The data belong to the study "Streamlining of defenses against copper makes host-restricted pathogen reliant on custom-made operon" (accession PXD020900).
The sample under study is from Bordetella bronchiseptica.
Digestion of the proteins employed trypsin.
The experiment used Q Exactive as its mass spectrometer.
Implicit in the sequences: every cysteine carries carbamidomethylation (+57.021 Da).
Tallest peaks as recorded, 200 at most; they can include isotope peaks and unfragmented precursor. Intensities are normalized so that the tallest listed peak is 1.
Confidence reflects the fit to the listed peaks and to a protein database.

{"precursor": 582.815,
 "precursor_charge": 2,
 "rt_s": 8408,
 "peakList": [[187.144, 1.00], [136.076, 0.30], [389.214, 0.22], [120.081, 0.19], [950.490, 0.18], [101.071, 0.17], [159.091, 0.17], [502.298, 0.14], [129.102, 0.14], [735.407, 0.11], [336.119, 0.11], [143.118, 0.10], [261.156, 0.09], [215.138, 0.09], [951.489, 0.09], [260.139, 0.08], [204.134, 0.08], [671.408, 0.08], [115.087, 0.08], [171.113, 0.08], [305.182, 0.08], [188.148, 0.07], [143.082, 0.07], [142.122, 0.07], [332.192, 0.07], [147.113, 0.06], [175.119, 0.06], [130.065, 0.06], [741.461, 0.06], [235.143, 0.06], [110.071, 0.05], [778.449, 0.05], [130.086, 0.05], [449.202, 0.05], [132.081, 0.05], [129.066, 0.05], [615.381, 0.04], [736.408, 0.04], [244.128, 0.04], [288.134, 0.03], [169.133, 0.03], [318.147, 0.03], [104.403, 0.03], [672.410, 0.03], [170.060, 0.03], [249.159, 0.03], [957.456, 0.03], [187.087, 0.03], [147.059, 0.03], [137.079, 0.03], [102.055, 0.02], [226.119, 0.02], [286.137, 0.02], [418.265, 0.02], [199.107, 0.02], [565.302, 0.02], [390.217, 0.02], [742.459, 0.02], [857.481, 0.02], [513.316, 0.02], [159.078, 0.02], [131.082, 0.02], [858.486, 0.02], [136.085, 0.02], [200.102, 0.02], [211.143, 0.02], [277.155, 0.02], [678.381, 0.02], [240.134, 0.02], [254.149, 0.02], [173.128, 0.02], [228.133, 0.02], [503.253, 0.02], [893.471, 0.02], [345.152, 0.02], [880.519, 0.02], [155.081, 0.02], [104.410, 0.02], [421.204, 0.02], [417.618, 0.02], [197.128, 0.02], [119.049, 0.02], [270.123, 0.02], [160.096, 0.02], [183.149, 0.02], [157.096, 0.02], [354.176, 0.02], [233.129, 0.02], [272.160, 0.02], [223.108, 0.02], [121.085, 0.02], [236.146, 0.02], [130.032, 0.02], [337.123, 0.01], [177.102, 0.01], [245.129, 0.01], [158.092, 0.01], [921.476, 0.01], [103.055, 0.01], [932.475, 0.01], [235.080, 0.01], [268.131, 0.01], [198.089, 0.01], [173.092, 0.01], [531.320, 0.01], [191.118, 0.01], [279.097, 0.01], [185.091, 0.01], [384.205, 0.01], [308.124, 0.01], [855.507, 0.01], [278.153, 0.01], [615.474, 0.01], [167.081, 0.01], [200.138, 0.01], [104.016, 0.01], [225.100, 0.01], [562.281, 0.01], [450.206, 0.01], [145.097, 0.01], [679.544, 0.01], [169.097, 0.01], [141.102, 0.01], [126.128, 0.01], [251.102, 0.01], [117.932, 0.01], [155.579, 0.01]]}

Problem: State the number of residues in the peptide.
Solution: Residues: 12.

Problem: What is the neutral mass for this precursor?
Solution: The expression (m/z − 1.00728) × 2 evaluates to 1163.615 Da.

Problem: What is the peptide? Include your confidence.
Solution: TIGDYIIGAGGK (99%)

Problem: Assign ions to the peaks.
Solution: 101.071 internal GA-28, 129.066 internal GA, 129.102 y1-18, 130.086 y1-17, 136.076 imm. Y, 137.079 imm. Y 13C, 143.118 internal IG-28, 147.113 y1, 171.113 internal IG, 187.144 a2, 188.148 a2 13C, 197.128 b2-18, 204.134 y2, 215.138 b2, 244.128 y3-17, 249.159 internal YI-28, 251.102 internal DY-28, 254.149 b3-18, 261.156 y3, 272.160 b3, 277.155 internal YI, 279.097 internal DY, 286.137 internal IGD, 332.192 y4, 336.119 internal GDY, 337.123 internal GDY 13C, 389.214 y5, 390.217 y5 13C, 449.202 internal IGDY, 450.206 internal IGDY 13C, 502.298 y6, 615.381 y7, 778.449 y8, 893.471 y9, 932.475 y10-18, 950.490 y10, 951.489 y10 13C

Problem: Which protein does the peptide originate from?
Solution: Octaprenyl-diphosphate synthase (ispB, A0ABR4R8G1), residues 34 to 45.